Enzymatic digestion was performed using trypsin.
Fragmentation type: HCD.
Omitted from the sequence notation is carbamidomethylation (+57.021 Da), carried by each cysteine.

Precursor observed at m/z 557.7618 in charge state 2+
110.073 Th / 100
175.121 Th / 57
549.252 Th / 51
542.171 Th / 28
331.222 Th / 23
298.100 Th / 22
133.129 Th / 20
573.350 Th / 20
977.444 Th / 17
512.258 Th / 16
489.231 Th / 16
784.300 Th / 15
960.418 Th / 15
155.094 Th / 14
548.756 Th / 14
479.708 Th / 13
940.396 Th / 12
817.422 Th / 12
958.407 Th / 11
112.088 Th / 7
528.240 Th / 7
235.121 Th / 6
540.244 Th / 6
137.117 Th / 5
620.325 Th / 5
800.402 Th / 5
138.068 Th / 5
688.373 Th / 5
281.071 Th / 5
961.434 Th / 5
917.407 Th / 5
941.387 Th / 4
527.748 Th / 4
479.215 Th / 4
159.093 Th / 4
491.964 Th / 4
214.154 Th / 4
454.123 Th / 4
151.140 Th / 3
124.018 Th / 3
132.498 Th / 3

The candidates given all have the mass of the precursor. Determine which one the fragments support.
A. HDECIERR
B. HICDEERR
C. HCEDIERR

Pick C, HCEDIERR.

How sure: confident
Marked peaks: immonium H 110.073; immonium R-NH3 112.088; y1 175.121; b2 298.100; y2 331.222; y7(2+) 489.231; b4 542.171; precursor-H2O(2+) 548.756; precursor-NH3(2+) 549.252; y4 573.350; y5 688.373; b6 784.300; y6-NH3 800.402; y6 817.422; b7 940.396; y7-NH3 960.418; y7 977.444